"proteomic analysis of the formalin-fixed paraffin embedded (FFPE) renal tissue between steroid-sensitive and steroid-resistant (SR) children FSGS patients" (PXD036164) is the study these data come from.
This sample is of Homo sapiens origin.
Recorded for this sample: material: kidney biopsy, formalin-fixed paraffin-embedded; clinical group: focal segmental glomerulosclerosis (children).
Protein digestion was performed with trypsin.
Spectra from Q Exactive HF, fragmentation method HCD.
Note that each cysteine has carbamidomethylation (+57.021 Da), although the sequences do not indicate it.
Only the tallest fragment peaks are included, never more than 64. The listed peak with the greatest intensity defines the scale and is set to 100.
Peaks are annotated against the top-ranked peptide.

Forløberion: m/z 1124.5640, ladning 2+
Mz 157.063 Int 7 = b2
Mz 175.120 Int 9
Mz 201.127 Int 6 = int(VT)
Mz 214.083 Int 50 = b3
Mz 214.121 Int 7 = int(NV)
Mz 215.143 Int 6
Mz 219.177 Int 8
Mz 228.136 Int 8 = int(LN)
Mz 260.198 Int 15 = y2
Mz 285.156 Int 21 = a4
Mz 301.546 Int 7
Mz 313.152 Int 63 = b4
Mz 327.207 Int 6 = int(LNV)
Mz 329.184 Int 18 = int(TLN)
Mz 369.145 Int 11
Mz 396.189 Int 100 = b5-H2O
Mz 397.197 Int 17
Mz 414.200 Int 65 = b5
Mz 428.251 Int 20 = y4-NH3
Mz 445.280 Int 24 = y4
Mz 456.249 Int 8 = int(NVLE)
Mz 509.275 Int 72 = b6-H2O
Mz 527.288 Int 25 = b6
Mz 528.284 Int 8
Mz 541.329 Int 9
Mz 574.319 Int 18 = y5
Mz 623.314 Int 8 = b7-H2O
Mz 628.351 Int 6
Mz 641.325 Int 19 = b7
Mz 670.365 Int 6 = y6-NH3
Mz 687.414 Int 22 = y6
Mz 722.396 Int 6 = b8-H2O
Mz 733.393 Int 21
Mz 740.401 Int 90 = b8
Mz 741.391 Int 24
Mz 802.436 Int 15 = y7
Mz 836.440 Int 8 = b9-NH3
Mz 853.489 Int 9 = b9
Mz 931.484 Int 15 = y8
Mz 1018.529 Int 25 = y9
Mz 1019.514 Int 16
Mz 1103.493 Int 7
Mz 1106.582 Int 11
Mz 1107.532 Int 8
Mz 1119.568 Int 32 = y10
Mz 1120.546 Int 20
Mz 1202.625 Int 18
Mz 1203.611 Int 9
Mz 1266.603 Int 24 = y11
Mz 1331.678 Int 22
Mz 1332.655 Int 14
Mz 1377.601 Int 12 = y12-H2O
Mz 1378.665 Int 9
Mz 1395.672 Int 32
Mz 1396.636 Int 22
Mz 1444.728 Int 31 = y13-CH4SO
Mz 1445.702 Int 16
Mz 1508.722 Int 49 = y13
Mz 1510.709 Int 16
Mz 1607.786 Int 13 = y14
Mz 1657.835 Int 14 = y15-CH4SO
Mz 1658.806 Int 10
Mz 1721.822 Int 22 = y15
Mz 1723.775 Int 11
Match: [Formyl]-GAGVTLNVLEM[Oxidation]TSEDLENALK
How sure: highly likely
Modified residues: formylation on the N-terminus and oxidation on M11 | Molecular formula: C94H158N24O37S | Intensity explained: 72% | Order not shown by the fragments: G1-A2, N18-A19, L20-K21